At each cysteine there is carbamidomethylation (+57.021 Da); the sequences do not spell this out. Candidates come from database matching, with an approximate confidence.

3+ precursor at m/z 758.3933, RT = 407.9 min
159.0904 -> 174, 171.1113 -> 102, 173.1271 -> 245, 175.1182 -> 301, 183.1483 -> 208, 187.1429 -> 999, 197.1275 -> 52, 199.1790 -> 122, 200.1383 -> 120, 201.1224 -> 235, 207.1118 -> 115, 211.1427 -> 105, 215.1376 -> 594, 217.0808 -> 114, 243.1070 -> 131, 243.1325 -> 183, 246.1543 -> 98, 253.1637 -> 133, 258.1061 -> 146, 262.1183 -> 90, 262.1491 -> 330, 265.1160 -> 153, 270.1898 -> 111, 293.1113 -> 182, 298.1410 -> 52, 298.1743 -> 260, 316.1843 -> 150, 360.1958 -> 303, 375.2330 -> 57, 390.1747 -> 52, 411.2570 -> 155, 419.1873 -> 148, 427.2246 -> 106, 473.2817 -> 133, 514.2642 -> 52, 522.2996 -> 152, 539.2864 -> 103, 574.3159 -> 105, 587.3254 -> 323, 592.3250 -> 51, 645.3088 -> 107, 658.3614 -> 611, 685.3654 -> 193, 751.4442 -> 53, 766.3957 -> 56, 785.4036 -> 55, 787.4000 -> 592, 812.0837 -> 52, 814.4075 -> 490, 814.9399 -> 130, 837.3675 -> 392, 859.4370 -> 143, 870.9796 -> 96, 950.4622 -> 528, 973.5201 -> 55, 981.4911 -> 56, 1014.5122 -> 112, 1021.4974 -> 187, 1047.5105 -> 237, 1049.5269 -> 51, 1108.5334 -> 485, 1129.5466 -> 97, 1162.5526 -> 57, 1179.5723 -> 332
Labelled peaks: {"175.1182": "y1", "246.1543": "y2", "360.1958": "y3", "473.2817": "y4", "587.3254": "y5", "658.3614": "y6", "787.4000": "y7", "950.4622": "y8", "1021.4974": "y9", "1108.5334": "y10", "1179.5723": "y11", "215.1376": "b2", "316.1843": "b3", "592.3250": "b5", "981.4911": "b8", "1162.5526": "y11-NH3", "197.1275": "b2-H2O", "298.1743": "b3-H2O", "411.2570": "b4-H2O", "574.3159": "b5-H2O", "187.1429": "a2", "243.1070": "internal NQ", "262.1183": "internal FN", "265.1160": "internal YE-CO", "293.1113": "internal YE", "390.1747": "internal FNQ", "427.2246": "internal NQLA"}
Top candidate: TLTLYFNQLASAYEANLNAR
Est. probability: 99%
Close rivals: none
Mods: none | Formula: C102H157N27O32 | Calculated monoisotopic mass: 2272.1488 Da | Precursor error: +4.1 ppm | Intensity explained: 57% | Cleavages seen: 15 of 19 | Source protein: glutamate carboxypeptidase II (TRIADDRAFT_64334, B3SAI0) | Neutral mass: 2272.158 Da

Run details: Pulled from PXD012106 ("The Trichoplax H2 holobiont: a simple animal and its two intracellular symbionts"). In terms of species, the sample is from Trichoplax sp. H2. The sample: material: whole animals. Cleavage enzyme: trypsin. MS2 spectra: HCD, acquired on Q Exactive.